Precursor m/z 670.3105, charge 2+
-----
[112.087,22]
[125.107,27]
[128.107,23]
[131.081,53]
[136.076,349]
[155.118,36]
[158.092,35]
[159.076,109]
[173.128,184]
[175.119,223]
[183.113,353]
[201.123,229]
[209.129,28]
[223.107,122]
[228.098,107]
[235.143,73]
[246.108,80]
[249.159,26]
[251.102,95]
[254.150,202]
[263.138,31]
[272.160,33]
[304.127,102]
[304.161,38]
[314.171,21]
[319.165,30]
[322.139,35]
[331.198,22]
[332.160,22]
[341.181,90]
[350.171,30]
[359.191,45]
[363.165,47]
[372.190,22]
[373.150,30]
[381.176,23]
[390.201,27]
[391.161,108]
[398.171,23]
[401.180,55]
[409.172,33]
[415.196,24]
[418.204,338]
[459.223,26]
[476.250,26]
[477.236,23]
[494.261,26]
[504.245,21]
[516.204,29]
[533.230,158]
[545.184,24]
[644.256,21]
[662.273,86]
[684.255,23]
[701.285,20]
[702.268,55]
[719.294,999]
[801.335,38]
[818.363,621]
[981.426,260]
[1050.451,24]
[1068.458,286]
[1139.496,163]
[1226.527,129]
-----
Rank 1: LSASYVGEDNER
Posterior probability: 0.99
PTMs: none
Elemental formula: C55H86N16O23
Monoisotopic mass: 1338.6052 Da
Precursor mass error: +1.0 ppm
Cleavages seen: 11 of 11
Annotation:
-----
[112.087,22] "Imm-R-NH3"
[125.107,27] "n/a"
[128.107,23] "n/a"
[131.081,53] "int SA-CO"
[136.076,349] "Imm-Y"
[155.118,36] "n/a"
[158.092,35] "y1-NH3"
[159.076,109] "int SA"
[173.128,184] "a2"
[175.119,223] "y1"
[183.113,353] "b2-H2O"
[201.123,229] "b2"
[209.129,28] "n/a"
[223.107,122] "int SY-CO"
[228.098,107] "int SAS-H2O"
[235.143,73] "int YV-CO"
[246.108,80] "int SAS"
[249.159,26] "n/a"
[251.102,95] "int SY"
[254.150,202] "b3-H2O"
[263.138,31] "int YV"
[272.160,33] "b3"
[304.127,102] "int ASY-H2O"
[304.161,38] "y2"
[314.171,21] "n/a"
[319.165,30] "n/a"
[322.139,35] "int ASY"
[331.198,22] "a4"
[332.160,22] "int SYV-H2O"
[341.181,90] "b4-H2O"
[350.171,30] "int SYV"
[359.191,45] "b4"
[363.165,47] "n/a"
[372.190,22] "n/a"
[373.150,30] "n/a"
[381.176,23] "n/a"
[390.201,27] "n/a"
[391.161,108] "n/a"
[398.171,23] "n/a"
[401.180,55] "y3-NH3"
[409.172,33] "int SASY"
[415.196,24] "n/a"
[418.204,338] "y3"
[459.223,26] "n/a"
[476.250,26] "n/a"
[477.236,23] "n/a"
[494.261,26] "n/a"
[504.245,21] "b5-H2O"
[516.204,29] "y4-NH3"
[533.230,158] "y4"
[545.184,24] "n/a"
[644.256,21] "n/a"
[662.273,86] "y5"
[684.255,23] "n/a"
[701.285,20] "y6-H2O"
[702.268,55] "y6-NH3"
[719.294,999] "y6"
[801.335,38] "y7-NH3"
[818.363,621] "y7"
[981.426,260] "y8"
[1050.451,24] "y9-H2O"
[1068.458,286] "y9"
[1139.496,163] "y10"
[1226.527,129] "y11"
-----

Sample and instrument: The sample was digested using trypsin. Spectra were acquired by HCD fragmentation.